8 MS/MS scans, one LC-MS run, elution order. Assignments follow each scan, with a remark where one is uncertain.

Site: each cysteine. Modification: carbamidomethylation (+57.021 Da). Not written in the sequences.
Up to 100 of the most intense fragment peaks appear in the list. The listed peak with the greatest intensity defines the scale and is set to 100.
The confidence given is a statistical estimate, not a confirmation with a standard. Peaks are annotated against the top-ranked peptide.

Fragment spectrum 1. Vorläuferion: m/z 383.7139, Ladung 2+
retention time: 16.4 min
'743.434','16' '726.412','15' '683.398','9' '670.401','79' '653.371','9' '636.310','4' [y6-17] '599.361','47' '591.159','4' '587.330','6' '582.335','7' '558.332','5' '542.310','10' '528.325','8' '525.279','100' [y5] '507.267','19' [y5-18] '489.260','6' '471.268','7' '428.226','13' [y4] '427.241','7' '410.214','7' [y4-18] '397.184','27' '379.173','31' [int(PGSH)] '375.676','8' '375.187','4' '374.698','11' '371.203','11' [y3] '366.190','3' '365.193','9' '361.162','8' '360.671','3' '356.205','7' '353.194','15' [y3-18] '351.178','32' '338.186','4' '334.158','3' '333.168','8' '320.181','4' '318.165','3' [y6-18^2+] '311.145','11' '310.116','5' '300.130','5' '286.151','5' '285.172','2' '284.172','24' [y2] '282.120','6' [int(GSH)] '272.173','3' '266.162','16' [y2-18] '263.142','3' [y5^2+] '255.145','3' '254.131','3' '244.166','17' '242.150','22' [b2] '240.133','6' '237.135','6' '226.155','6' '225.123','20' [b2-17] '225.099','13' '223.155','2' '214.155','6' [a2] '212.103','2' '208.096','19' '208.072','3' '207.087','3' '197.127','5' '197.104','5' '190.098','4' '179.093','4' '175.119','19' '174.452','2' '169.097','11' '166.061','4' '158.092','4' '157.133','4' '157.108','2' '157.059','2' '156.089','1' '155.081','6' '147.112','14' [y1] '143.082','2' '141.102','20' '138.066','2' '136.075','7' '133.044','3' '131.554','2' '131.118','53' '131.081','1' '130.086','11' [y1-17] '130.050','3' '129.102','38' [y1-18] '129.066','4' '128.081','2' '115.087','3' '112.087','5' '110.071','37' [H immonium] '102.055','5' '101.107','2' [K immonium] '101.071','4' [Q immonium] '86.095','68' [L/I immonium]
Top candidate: LQPGSHK (fairly confident)
Monoisotopic mass: 765.4133 Da
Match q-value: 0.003
Measured neutral mass: 765.413 Da

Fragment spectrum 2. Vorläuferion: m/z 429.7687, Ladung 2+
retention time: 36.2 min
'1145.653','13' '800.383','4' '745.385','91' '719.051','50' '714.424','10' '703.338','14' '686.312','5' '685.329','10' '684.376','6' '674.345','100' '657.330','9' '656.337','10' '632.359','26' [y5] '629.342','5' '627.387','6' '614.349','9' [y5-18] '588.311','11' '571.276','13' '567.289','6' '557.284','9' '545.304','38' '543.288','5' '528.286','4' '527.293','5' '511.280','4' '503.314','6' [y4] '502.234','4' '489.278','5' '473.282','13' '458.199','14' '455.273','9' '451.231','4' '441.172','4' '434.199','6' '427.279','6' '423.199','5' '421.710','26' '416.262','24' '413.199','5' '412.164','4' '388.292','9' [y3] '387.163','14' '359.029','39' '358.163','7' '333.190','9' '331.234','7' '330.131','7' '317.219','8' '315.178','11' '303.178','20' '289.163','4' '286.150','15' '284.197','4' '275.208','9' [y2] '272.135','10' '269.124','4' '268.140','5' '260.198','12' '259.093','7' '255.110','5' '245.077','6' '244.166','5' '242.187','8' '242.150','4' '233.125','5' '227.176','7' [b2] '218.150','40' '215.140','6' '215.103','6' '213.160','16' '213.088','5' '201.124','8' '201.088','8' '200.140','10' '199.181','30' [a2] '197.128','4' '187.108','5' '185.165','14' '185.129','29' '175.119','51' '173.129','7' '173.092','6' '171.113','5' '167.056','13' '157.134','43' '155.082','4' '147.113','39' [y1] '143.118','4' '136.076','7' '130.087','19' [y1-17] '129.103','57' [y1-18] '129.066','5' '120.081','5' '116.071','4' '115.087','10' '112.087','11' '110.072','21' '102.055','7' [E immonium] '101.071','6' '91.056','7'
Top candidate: LIEDLKK (leaning)
Measured neutral mass: 857.523 Da

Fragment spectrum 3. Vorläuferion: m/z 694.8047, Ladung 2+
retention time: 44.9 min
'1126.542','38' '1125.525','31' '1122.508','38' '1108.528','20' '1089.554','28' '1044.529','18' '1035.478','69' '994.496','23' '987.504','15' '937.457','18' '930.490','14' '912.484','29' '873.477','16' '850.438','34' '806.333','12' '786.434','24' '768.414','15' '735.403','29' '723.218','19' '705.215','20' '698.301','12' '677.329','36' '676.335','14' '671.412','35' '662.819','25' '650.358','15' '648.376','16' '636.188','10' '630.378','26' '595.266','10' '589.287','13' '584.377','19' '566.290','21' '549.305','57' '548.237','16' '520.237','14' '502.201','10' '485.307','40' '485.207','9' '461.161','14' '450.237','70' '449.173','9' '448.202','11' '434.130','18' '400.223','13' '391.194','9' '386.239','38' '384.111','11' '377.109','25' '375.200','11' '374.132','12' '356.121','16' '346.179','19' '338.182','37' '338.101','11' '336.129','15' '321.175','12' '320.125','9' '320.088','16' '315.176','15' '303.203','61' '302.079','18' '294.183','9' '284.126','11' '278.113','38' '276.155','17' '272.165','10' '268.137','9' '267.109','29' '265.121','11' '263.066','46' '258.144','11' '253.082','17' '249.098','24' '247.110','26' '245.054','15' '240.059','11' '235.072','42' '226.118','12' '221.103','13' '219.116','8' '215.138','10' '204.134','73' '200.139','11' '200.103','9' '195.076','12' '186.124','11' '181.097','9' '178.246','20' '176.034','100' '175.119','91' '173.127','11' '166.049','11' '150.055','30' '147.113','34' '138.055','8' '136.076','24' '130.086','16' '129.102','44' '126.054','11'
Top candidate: no peptide assigned
Measured neutral mass: 1387.595 Da

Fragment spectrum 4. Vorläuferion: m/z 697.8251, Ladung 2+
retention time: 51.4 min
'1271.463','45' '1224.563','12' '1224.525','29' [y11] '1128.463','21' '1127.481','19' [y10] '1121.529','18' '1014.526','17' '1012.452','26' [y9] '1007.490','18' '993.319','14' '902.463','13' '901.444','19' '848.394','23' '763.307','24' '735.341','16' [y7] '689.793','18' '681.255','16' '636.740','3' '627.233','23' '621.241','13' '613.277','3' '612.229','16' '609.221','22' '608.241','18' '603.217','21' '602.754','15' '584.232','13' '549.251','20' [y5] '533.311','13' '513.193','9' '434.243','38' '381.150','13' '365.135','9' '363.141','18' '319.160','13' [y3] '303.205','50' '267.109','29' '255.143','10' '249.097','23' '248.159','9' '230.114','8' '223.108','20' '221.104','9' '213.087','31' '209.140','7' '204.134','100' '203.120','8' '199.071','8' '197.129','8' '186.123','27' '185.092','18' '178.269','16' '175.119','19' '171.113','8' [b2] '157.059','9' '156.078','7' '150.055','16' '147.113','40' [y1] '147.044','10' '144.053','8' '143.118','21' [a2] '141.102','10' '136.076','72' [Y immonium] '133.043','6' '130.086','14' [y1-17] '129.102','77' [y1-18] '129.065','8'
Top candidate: AVPDYNSVTEGDK (fairly confident)
Monoisotopic mass: 1393.6361 Da
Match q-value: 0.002
Measured neutral mass: 1393.636 Da

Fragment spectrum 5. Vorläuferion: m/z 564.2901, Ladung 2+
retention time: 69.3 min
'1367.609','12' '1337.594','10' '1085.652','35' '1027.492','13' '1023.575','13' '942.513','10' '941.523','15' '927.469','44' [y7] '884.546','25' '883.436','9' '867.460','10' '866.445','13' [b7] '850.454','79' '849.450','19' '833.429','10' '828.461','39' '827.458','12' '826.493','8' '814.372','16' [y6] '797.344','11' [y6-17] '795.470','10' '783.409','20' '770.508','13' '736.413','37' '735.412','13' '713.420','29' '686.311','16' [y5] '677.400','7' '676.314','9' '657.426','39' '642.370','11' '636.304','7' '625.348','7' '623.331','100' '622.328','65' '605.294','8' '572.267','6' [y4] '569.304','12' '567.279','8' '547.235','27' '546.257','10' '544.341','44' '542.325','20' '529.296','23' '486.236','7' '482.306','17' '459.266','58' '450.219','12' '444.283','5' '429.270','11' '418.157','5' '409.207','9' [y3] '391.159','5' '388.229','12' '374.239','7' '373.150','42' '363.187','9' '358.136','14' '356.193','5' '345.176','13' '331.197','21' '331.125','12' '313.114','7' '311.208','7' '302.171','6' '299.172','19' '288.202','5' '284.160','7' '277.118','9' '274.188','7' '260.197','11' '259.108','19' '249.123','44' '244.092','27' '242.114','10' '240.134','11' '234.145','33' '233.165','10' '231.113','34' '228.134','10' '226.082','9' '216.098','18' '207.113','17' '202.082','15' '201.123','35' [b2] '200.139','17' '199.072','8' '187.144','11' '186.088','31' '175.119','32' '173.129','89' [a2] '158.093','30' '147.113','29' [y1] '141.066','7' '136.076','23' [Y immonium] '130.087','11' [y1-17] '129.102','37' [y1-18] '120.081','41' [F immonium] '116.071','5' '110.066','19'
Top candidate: TVLQNYFDK (confident)
Monoisotopic mass: 1126.5659 Da
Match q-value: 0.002
Measured neutral mass: 1126.566 Da
Further peaks fit a co-eluting peptide: TVTIALPTPSK (2+, m/z 564.34): y2 234.145, b3 302.171, y3 331.197, y5 529.296, y7 713.420

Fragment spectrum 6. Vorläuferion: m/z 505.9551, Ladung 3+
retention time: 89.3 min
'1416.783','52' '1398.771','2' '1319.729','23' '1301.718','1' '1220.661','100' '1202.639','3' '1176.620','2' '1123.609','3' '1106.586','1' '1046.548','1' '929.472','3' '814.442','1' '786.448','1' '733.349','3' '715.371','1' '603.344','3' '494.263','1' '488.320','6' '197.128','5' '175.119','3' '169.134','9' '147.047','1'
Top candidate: not identified
Measured neutral mass: 1514.843 Da

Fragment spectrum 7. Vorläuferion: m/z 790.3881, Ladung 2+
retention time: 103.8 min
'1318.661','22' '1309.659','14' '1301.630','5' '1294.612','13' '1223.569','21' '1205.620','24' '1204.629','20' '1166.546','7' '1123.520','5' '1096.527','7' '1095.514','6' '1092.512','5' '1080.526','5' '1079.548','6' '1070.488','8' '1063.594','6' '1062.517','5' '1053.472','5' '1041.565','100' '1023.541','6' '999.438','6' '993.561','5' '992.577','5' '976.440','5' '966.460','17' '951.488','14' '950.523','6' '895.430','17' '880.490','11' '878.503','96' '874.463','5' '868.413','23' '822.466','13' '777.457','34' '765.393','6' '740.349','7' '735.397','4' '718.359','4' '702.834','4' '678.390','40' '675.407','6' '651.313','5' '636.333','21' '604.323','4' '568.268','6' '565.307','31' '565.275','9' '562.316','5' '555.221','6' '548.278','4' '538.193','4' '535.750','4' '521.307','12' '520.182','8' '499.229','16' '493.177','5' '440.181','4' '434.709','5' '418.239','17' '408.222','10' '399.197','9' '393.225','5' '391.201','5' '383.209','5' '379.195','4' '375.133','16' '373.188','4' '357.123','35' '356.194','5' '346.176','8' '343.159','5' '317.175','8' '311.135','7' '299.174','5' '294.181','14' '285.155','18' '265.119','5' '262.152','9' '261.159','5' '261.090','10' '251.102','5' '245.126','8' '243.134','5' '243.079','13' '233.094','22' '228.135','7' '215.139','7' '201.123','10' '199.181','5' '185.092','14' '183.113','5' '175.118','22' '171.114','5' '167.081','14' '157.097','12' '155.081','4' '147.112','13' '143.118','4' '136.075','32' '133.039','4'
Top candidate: not identified
Measured neutral mass: 1578.762 Da
A peptide near this m/z would explain some peaks: EMNYYTVLFGVSR (2+, m/z 789.89): y1 175.118, b2 261.090, y2 262.152, b3 375.133, y4 418.239, b4 538.193, y5 565.307, y6 678.390, y7 777.457, y10 1204.629

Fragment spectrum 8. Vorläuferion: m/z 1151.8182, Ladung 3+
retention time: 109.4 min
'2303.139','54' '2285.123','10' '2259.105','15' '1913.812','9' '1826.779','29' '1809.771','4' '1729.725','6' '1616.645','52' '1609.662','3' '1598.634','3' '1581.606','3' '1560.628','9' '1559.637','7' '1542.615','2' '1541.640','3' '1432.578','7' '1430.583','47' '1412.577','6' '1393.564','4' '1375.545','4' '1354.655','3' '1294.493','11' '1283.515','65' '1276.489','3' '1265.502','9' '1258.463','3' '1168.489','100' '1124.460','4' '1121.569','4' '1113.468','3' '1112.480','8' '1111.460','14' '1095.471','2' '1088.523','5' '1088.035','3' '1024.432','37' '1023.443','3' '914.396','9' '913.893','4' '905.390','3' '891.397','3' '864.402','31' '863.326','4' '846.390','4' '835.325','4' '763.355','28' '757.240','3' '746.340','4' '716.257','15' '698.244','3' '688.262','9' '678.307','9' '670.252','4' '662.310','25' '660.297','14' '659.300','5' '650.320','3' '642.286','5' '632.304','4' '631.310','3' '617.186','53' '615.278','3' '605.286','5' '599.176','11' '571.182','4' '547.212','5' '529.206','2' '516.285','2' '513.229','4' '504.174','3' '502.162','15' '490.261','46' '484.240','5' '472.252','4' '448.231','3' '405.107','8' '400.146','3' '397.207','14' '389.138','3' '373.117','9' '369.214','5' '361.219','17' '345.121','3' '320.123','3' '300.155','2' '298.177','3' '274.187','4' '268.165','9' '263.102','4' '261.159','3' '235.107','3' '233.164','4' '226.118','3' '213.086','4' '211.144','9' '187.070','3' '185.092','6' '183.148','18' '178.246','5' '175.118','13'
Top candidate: unidentified
Measured neutral mass: 3452.433 Da

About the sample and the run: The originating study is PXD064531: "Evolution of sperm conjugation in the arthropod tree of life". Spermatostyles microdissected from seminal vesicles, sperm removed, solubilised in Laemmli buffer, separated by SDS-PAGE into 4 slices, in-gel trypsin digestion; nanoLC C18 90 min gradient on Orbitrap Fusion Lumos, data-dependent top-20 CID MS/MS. Experimental condition: organism: Cuerna striata; material: spermatostyles (pooled from several males); extract: SDS-PAGE gel slice, in-gel tryptic digest; fraction: gel slice 2. The sample was digested using trypsin. Which instrument? Orbitrap Fusion Lumos.